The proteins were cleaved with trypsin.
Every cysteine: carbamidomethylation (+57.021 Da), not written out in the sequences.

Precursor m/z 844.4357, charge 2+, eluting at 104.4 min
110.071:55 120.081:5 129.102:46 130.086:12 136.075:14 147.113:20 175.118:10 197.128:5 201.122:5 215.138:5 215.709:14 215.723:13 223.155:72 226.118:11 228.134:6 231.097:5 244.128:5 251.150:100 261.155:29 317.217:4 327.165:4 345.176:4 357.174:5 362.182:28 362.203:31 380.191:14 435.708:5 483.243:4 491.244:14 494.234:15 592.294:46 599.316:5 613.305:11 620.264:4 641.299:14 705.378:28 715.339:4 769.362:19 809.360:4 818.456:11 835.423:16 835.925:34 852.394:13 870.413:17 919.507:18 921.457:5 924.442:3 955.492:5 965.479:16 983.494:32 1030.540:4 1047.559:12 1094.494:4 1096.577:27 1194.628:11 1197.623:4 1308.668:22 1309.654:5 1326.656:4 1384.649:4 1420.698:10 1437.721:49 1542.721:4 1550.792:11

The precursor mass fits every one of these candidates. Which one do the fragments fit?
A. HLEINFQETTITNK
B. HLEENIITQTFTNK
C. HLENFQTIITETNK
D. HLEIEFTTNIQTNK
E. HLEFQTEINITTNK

Candidate C, HLENFQTIITETNK.

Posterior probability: 99%
Identified fragments: 147.113 (y(1) +K) | 261.155 (y(2) +N) | 362.203 (y(3) +T) | 491.244 (y(4) +E) | 592.294 (y(5) +T) | 705.378 (y(6) +I) | 818.456 (y(7) +I) | 919.507 (y(8) +T) | 1047.559 (y(9) +Q) | 1194.628 (y(10) +F) | 1308.668 (y(11) +N) | 1437.721 (y(12) +E) | 1550.792 (y(13) +L) | 251.150 (b(2) +HL) | 380.191 (b(3) +E) | 494.234 (b(4) +N) | 641.299 (b(5) +F) | 769.362 (b(6) +Q) | 870.413 (b(7) +T) | 435.708 (b(7)++) | 983.494 (b(8) +I) | 1096.577 (b(9) +I) | 1197.623 (b(10) +T) | 599.316 (b(10)++) | 1326.656 (b(11) +E) | 129.102 (y(1)-H2O) | 130.086 (y(1)-NH3) | 244.128 (y(2)-NH3) | 345.176 (y(3)-NH3) | 1030.540 (y(9)-NH3) | 1420.698 (y(12)-NH3) | 362.182 (b(3)-H2O) | 852.394 (b(7)-H2O) | 965.479 (b(8)-H2O) | 483.243 (b(8)-H2O++) | 223.155 (a(2)) | 613.305 (a(5)) | 955.492 (a(8)) | 835.423 (parent-H2O++) | 835.925 (parent-NH3++) | 197.128 (TI-H2O internal) | 215.138 (TI internal) | 231.097 (TE internal) | 357.174 (LEN internal) | 110.071 (Imm-H) | 120.081 (Imm-F)